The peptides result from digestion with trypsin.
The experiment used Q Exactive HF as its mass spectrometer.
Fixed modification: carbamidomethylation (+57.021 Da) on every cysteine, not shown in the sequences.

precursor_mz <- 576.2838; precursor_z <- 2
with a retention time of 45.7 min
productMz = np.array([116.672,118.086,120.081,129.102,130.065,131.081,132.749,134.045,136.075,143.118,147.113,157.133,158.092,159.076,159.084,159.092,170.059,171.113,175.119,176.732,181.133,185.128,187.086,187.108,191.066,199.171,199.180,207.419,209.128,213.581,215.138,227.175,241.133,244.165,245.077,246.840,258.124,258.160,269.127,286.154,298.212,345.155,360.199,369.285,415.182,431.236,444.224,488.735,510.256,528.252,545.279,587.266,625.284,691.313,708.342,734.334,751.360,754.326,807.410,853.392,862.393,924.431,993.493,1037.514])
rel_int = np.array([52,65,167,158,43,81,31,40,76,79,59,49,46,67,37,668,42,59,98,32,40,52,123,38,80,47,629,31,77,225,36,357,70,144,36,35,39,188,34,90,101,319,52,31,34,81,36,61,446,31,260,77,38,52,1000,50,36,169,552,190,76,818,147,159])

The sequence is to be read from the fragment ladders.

The precursor's neutral mass is 1150.553 Da, given m/z 576.2838 and charge 2+.

Stepping through the y ions from the C-terminus, beginning from water plus a proton (19.018):
y1 175.119: +156.101 = R
y3 360.199: +185.080 = a gap (could be A + N, or G + Q, in either order)
y4 431.236: +71.037 = A
y5 545.279: +114.043 = N
y6 708.342: +163.063 = Y
y7 807.410: +99.068 = V
y8 993.493: +186.083 = W
Step from the final y ion to the whole peptide (MH+): 158.07 = a gap (could be A + S, or G + T, in either order)

b ladder as read from the N-terminus, with a proton (1.007) as the base:
b2 159.076: +158.069 = a gap (could be A + S, or G + T, in either order)
b3 345.155: +186.079 = W
b4 444.224: +99.069 = V

Combined: [158.069]WVYNA[185.080]R. These steps give only the mass of each gap.

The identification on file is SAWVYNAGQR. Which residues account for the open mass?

- SA: calculated 158.069, observed 158.069
- GQ: calculated 185.080, observed 185.080
The whole peptide comes to 1150.552 Da, against 1150.553 measured.

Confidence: very strong, 99%
Annotated peaks: a2 at 131.081 | immonium Y at 136.075 | y1-NH3 at 158.092 | b2 at 159.076 | immonium W at 159.092 | y1 at 175.119 | int(AW) at 258.124 | y2-NH3 at 286.154 | b3 at 345.155 | y3 at 360.199 | y4 at 431.236 | b4 at 444.224 | y8-NH3++ at 488.735 | y5-NH3 at 528.252 | y5 at 545.279 | y6-NH3 at 691.313 | y6 at 708.342 | y7 at 807.410 | y8 at 993.493